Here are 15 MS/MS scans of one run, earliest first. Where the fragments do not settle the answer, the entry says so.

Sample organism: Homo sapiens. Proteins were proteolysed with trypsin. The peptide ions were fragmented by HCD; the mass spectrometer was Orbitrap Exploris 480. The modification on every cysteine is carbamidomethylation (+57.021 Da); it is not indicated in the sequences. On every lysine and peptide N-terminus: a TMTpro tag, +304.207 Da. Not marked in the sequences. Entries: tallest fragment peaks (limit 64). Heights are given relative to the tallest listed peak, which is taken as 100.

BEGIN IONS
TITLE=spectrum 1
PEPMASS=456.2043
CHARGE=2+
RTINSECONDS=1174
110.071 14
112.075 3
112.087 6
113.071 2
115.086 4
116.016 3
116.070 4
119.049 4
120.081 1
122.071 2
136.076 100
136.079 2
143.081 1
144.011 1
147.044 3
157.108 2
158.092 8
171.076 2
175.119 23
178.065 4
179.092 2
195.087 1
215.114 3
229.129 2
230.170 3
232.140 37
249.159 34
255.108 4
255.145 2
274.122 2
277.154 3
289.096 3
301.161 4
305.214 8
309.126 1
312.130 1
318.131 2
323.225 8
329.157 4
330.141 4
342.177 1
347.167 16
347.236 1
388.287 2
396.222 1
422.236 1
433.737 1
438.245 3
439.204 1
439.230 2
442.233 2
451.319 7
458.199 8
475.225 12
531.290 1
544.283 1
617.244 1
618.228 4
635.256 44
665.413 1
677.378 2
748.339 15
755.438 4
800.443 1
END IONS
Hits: unknown

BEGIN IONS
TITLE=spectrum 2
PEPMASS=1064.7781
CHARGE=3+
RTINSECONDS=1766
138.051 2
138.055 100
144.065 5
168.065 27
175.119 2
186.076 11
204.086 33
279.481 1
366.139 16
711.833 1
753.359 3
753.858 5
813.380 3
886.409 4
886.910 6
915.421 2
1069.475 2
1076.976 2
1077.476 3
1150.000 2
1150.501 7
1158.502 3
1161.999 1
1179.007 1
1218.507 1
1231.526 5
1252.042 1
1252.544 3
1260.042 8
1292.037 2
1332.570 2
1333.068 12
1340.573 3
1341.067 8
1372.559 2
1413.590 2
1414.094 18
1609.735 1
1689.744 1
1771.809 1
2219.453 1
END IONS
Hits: unidentified

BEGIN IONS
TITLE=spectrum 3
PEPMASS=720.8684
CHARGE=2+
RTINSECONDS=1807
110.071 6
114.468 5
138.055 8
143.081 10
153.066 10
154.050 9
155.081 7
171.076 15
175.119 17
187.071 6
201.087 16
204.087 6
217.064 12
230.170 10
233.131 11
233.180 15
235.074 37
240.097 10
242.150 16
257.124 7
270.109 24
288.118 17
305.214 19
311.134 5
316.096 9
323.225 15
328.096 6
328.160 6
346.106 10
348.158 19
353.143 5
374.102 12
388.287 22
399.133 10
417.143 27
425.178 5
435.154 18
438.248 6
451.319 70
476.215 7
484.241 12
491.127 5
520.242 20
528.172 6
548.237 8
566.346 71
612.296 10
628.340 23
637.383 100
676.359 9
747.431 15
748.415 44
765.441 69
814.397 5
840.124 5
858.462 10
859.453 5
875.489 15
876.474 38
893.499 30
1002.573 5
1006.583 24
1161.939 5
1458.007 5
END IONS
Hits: unidentified

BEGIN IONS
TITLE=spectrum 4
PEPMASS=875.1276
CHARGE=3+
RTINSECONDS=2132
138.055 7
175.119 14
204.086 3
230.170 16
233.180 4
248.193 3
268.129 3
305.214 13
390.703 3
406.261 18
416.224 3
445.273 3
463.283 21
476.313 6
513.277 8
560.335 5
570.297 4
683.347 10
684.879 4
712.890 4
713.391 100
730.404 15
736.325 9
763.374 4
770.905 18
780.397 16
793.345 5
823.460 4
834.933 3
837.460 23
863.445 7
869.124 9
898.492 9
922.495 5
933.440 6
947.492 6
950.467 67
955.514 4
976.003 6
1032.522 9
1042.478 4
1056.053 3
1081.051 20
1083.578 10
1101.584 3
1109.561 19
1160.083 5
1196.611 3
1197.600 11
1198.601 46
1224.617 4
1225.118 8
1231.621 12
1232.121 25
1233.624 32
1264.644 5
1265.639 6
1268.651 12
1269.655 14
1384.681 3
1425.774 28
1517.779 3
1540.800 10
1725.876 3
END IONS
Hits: none found

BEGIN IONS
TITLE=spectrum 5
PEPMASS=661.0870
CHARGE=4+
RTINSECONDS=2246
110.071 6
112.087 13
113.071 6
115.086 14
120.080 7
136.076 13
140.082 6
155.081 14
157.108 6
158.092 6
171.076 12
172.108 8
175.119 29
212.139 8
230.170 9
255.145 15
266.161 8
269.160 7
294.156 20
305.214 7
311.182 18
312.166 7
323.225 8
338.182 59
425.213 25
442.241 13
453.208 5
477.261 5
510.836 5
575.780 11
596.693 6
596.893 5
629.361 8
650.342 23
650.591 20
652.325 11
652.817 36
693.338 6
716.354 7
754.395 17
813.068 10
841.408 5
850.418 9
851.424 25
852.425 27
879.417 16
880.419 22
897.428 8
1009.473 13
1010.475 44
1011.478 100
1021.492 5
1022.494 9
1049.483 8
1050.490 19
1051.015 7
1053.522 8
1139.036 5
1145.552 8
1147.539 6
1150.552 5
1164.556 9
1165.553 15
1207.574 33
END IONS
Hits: no reliable match

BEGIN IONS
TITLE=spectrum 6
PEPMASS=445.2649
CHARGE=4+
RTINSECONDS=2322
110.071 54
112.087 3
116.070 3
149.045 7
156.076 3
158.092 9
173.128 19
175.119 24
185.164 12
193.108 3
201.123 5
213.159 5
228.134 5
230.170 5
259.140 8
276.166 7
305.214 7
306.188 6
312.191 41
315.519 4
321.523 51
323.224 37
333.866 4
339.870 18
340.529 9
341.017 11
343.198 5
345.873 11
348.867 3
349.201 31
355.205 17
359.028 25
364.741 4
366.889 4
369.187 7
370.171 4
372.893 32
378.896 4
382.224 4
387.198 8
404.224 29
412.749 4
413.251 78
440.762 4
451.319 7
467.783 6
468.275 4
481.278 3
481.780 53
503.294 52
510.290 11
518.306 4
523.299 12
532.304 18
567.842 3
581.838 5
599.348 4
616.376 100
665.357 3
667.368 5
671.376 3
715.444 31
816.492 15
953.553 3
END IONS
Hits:
- LRNCIISLVTQR as its M+1 isotope, very low
- HGARVQSMRK, very low
The evidence is split between these peptides.
Peak identities (best match):
y1	175.119
y3	404.224
y4	503.294
y5	616.376
y7	816.492
b5++	481.278
y1-NH3	158.092
y3-NH3	387.198
y5-NH3	599.348
y11-H2O++	671.376
precursor-NH3++++	440.762
immonium R-NH3	112.087
tag ion	305.214
b5++ 13C	481.780

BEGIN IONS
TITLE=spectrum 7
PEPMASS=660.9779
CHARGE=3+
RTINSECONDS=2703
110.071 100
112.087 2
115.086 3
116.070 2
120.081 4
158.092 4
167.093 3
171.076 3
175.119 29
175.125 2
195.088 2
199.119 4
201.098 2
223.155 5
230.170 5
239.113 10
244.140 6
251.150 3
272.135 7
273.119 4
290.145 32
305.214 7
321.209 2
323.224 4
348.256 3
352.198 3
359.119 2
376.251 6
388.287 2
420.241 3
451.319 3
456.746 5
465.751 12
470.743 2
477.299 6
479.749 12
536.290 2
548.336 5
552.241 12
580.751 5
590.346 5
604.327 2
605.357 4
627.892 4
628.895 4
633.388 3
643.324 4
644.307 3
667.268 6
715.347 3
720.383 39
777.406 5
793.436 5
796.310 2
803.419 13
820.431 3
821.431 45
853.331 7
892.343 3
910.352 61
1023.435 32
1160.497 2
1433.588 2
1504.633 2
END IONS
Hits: unidentified

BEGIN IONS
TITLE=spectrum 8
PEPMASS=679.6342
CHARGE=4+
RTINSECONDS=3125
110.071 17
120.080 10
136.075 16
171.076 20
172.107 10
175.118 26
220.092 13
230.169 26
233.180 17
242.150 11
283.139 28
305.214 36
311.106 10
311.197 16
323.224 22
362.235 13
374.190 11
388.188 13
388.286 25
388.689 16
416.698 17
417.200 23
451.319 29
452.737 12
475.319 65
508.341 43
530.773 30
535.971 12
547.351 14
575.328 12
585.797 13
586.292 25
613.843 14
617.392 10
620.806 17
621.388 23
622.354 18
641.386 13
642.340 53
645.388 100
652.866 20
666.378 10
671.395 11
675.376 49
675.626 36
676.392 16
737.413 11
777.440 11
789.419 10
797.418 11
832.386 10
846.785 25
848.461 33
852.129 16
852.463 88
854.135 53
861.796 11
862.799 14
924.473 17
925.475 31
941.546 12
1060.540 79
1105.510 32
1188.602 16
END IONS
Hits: unknown

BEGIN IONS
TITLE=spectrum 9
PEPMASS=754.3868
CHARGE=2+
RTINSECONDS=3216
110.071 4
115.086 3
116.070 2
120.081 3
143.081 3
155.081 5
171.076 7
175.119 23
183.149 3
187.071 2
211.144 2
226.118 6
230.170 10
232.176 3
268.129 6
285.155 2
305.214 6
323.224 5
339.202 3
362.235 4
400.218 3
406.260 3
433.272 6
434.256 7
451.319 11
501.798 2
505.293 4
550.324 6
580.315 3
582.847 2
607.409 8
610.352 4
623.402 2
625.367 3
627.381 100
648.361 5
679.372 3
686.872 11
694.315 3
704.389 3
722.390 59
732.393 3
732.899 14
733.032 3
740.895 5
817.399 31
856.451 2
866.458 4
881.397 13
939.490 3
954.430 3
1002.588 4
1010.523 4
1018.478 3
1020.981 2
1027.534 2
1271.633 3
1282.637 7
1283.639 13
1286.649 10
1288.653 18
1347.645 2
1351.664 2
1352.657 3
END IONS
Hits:
- EAM(ox)NDPLLER, very low
Peak identities:
y1	175.119
y5	627.381
y7	856.451
b1	434.256
b2	505.293
b5	881.397
y3-NH3	400.218
y5-NH3	610.352
y8-CH4SO	939.490
y9-CH4SO	1010.523
b5-CH4SO	817.399
b7-CH4SO	1027.534
a1	406.260
precursor-CH4SO++	722.390
tag ion	305.214

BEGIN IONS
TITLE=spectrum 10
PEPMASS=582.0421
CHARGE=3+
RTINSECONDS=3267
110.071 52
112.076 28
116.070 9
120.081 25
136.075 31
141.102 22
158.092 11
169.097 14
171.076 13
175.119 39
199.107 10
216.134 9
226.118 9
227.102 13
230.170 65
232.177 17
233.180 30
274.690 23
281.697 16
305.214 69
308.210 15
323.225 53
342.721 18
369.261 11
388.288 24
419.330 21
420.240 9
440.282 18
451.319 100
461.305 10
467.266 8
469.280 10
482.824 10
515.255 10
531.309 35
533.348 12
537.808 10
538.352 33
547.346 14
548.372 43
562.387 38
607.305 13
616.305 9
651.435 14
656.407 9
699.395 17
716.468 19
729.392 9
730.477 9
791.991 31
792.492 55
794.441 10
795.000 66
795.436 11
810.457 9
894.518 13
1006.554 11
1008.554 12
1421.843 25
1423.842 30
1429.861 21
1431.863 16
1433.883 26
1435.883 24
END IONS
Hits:
- KLNEISK, medium
- KLNELSK, very low
Mass alone cannot separate the I and L versions.
Peak identities (best match):
y1	451.319
y2	538.352
y3	651.435
y5	894.518
b1++	369.261
b3++	482.824
b4++	547.346
tag ion	305.214

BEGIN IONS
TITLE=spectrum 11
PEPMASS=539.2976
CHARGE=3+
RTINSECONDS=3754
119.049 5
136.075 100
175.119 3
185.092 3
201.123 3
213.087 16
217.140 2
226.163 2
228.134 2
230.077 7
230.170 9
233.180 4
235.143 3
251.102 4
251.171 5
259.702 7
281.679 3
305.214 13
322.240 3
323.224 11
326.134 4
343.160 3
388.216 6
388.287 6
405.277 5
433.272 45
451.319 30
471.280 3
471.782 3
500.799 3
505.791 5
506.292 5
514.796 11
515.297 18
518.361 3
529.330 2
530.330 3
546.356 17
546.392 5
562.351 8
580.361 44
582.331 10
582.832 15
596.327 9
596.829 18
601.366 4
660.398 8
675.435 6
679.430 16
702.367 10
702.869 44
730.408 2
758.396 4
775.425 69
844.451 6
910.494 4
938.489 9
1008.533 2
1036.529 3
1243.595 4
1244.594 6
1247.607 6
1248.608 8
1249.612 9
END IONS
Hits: none found

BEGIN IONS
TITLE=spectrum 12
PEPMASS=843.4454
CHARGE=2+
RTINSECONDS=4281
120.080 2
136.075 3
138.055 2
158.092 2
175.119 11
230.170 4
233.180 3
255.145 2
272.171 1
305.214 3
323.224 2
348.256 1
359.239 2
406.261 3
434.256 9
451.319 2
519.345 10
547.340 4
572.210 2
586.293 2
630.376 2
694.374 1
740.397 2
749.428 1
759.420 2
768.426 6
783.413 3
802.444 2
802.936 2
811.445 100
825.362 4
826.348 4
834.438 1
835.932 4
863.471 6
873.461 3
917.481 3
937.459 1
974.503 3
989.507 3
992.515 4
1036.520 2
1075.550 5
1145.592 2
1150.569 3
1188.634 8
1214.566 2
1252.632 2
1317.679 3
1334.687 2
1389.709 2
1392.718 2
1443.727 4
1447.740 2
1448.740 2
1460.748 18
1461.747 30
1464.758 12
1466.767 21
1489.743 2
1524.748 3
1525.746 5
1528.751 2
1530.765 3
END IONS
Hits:
- EIM(ox)ENYNIALR, high
Precursor mass error: -1.0 ppm; Matched intensity: 54%
Peak identities:
y1	175.119
y3	359.239
y6	749.428
y7	863.471
y8	992.515
y10	1252.632
b1	434.256
b2	547.340
b3	694.374
b5	937.459
b7	1214.566
y1-NH3	158.092
y8-H2O	974.503
y9-CH4SO	1075.550
y10-CH4SO	1188.634
b3-CH4SO	630.376
b4-CH4SO	759.420
b5-CH4SO	873.461
b6-CH4SO	1036.520
b7-CH4SO	1150.569
b9-CH4SO	1334.687
a1	406.261
a2	519.345
precursor-CH4SO++	811.445
precursor-H2O++	834.438
immonium Y	136.075
tag ion	305.214

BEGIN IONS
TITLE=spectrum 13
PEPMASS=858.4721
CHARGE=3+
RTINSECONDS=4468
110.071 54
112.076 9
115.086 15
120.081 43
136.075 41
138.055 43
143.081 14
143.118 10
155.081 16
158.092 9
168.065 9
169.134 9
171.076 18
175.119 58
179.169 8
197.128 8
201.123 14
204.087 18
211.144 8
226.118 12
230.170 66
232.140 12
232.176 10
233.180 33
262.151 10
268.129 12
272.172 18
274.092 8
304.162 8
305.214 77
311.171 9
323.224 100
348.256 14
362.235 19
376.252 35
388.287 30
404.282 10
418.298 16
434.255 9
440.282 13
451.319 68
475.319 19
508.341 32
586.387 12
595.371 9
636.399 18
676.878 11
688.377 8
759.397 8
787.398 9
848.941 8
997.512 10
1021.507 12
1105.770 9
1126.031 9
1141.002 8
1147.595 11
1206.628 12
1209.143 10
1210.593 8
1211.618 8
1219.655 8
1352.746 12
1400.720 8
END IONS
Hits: unknown

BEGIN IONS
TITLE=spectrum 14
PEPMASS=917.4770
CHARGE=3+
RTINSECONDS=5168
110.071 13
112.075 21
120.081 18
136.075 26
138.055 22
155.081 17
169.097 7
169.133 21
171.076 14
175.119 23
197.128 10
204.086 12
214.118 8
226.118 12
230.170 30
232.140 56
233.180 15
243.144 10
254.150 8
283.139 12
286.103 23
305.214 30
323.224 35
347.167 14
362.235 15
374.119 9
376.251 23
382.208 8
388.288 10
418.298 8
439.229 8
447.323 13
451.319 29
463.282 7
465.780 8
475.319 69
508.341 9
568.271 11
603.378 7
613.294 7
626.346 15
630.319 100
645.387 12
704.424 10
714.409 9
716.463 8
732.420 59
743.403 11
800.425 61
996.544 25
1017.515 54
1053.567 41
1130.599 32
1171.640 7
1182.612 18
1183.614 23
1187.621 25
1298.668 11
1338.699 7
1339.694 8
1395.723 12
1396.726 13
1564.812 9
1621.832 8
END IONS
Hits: no confident match

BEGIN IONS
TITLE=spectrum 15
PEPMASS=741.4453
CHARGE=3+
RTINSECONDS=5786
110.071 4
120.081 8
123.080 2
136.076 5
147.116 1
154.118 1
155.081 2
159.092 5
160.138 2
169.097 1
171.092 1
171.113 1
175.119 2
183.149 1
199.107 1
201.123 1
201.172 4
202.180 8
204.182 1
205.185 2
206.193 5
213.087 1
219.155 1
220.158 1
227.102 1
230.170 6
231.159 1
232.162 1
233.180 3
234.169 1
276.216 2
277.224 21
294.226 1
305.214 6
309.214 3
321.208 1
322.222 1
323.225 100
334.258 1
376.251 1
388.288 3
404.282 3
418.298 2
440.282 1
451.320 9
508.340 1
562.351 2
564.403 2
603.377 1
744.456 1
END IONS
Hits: no reliable match